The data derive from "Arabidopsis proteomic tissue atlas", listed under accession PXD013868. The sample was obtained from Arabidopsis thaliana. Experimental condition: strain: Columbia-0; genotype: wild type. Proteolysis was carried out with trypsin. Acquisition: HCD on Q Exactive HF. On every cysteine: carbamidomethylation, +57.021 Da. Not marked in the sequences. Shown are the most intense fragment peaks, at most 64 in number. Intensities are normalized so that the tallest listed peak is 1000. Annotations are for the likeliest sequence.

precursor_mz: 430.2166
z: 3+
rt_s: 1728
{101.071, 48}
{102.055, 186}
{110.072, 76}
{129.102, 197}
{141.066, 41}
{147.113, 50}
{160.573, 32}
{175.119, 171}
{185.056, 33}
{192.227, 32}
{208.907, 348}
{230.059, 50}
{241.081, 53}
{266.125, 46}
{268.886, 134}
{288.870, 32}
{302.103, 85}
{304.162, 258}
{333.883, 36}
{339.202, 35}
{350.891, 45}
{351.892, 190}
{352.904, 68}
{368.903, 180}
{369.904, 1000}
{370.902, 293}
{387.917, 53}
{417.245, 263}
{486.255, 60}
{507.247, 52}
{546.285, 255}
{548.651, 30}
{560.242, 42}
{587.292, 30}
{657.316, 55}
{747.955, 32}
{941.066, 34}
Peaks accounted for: 175.12 -> y1 +R | 304.16 -> y2 +E | 417.25 -> y3 +L | 546.29 -> y4 +E | 486.26 -> b4 | 657.32 -> y5-NH3 | 339.20 -> b3-H2O | 101.07 -> imm Q | 102.06 -> imm E
Likeliest peptide: KVEEEQELER
Estimated probability: 99%
Other contenders: none in contention
Monoisotopic mass: 1287.6307 Da | Intensity explained: 29% | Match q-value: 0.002 | Stretches of unproven order: K1-E4, E5-Q6